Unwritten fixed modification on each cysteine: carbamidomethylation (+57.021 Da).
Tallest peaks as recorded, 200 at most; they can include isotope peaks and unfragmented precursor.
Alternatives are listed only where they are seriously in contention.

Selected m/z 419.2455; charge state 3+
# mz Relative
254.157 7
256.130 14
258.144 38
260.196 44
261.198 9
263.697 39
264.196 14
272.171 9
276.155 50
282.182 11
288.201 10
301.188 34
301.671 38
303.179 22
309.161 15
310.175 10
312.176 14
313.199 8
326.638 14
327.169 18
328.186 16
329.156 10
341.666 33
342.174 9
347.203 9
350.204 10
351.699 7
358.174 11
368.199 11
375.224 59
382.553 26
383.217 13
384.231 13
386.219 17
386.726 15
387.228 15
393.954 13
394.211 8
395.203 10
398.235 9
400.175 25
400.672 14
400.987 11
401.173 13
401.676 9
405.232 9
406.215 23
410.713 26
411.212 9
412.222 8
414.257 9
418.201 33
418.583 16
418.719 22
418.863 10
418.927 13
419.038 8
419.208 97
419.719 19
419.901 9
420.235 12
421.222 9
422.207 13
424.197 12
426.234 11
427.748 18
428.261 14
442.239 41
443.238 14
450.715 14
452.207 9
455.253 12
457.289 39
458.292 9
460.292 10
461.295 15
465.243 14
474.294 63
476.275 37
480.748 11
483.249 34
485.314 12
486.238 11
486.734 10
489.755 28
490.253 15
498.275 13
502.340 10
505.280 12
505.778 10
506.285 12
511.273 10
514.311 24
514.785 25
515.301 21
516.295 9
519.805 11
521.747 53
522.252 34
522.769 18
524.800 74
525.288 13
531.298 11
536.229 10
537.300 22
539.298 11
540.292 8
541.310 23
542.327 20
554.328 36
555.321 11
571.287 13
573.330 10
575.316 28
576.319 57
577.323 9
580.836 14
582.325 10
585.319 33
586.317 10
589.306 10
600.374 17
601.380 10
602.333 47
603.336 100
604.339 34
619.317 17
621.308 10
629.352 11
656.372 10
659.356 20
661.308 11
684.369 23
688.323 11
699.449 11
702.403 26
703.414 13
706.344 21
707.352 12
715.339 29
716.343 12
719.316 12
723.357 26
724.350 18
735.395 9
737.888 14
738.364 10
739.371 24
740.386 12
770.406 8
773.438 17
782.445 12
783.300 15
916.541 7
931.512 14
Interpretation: VKPGTAVEVVEK
Conf.: very high
Other candidates: none found
Modifications: none | Chemical formula: C56H98N14O18 | Error: -2.9 ppm | Bonds covered: 9 of 11 | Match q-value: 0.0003 | From protein: Small ribosomal subunit protein uS4A (rpsD1, Q1D749) | Location: 139-150 | Observed mass: 1254.715 Da
Fragment assignments:
603.336	y5
474.294	y4
375.224	y3
276.155	y2
258.144	y2-H2O
554.328	b6
604.339	y5 M+1
585.319	y5-H2O
702.403	y6
514.785	y10++
537.300	b6-NH3
327.169	internal PGTA
773.438	y7
328.186	internal VEV
387.228	y7++
931.512	y9
256.130	internal PGT
383.217	b8-NH3++
782.445	b8
426.234	internal PGTAV
555.321	b11++
310.175	internal VEV-H2O
586.317	y5-H2O M+1
351.699	y6++

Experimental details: organism=Myxococcus xanthus DK 1622. The sample: strain: DK1622 background; material: cells. Digestion protease: trypsin. Instrument: Orbitrap Exploris 480; fragmentation: HCD.